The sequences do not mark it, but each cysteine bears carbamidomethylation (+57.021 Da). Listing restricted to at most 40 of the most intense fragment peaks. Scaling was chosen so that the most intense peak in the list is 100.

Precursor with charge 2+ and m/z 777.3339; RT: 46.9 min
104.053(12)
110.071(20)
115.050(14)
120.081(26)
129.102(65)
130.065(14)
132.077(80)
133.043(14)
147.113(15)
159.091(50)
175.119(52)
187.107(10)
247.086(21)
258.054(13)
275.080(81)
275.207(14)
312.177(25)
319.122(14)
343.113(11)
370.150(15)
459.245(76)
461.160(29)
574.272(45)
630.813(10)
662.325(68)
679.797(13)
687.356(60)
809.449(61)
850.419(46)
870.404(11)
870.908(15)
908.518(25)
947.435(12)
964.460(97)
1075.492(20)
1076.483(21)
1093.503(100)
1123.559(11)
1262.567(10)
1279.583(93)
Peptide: NCWQ(+0.98)NYLDFHR - 99%
Mods: deamidation on Q4 | Elemental formula: C69H92N20O20S | Theoretical neutral mass: 1552.6517 Da | Mass error: +1.0 ppm | Measured neutral mass: 1552.653 Da
Ion assignments:
104.053(12) <unknown>
110.071(20) <imm H>
115.050(14) <unknown>
120.081(26) <imm F>
129.102(65) <unknown>
130.065(14) <unknown>
132.077(80) <unknown>
133.043(14) <imm C(cam)>
147.113(15) <unknown>
159.091(50) <imm W>
175.119(52) <y1>
187.107(10) <unknown>
247.086(21) <a2>
258.054(13) <b2-NH3>
275.080(81) <b2>
275.207(14) <unknown>
312.177(25) <y2>
319.122(14) <unknown>
343.113(11) <unknown>
370.150(15) <unknown>
459.245(76) <y3>
461.160(29) <b3>
574.272(45) <y4>
630.813(10) <unknown>
662.325(68) <unknown>
679.797(13) <unknown>
687.356(60) <y5>
809.449(61) <unknown>
850.419(46) <y6>
870.404(11) <unknown>
870.908(15) <unknown>
908.518(25) <unknown>
947.435(12) <y7-NH3>
964.460(97) <y7>
1075.492(20) <y8-H2O>
1076.483(21) <y8-NH3>
1093.503(100) <y8>
1123.559(11) <unknown>
1262.567(10) <y9-NH3>
1279.583(93) <y9>

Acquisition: The material is from Homo sapiens. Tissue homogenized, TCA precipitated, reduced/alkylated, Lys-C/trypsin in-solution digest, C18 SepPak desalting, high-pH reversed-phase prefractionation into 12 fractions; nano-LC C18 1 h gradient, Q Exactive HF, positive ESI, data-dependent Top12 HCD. Sample conditions: material: right atrium biopsy; clinical group: mitral valve regurgitation; fraction: 9. The proteins had been digested by trypsin. The spectra were recorded with HCD fragmentation.